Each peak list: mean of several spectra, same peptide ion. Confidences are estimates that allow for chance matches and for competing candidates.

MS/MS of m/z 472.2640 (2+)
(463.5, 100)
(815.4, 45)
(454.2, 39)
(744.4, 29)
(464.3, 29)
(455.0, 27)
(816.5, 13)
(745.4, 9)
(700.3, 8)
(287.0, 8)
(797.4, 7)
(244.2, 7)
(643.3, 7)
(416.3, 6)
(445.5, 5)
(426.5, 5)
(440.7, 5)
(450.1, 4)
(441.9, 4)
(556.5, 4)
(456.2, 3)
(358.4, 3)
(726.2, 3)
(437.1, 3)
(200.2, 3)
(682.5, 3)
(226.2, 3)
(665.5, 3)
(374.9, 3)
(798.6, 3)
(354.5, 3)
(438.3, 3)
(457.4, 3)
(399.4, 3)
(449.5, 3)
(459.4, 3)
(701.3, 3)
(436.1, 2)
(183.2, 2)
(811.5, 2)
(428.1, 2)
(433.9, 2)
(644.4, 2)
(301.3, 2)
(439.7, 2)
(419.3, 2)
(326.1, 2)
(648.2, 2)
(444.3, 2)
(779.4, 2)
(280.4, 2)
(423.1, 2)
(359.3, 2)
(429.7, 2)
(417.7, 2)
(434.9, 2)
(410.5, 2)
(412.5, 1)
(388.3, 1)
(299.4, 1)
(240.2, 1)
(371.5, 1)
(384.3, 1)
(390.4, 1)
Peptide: KATSTPNPK
Confidence: secure, 99%
Next best: n/a
Chemical formula: C40H70N12O14 | Calculated monoisotopic mass: 942.5134 Da | Bond coverage: 4 of 8 | Species: Schizosaccharomyces pombe
Peak assignments:
(463.5, 100) precursor-H2O 2+
(815.4, 45) y8
(454.2, 39) ?
(744.4, 29) y7
(464.3, 29) ?
(455.0, 27) ?
(816.5, 13) y8 iso1
(745.4, 9) y7 iso1
(700.3, 8) b7
(287.0, 8) ?
(797.4, 7) ?
(244.2, 7) y2
(643.3, 7) y6
(416.3, 6) ?
(445.5, 5) ?
(426.5, 5) ?
(440.7, 5) ?
(450.1, 4) ?
(441.9, 4) ?
(556.5, 4) ?
(456.2, 3) ?
(358.4, 3) ?
(726.2, 3) ?
(437.1, 3) ?
(200.2, 3) b2
(682.5, 3) ?
(226.2, 3) y2-H2O
(665.5, 3) ?
(374.9, 3) ?
(798.6, 3) ?
(354.5, 3) ?
(438.3, 3) ?
(457.4, 3) ?
(399.4, 3) ?
(449.5, 3) ?
(459.4, 3) ?
(701.3, 3) b7 iso1
(436.1, 2) ?
(183.2, 2) b2-NH3
(811.5, 2) ?
(428.1, 2) ?
(433.9, 2) ?
(644.4, 2) y6 iso1
(301.3, 2) b3
(439.7, 2) ?
(419.3, 2) ?
(326.1, 2) ?
(648.2, 2) ?
(444.3, 2) ?
(779.4, 2) ?
(280.4, 2) ?
(423.1, 2) ?
(359.3, 2) ?
(429.7, 2) ?
(417.7, 2) ?
(434.9, 2) ?
(410.5, 2) ?
(412.5, 1) ?
(388.3, 1) ?
(299.4, 1) ?
(240.2, 1) ?
(371.5, 1) ?
(384.3, 1) ?
(390.4, 1) ?

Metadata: Material from Schizosaccharomyces pombe was analysed. The fragments were produced by CID. The fragment scans are low resolution (about ±0.5 m/z).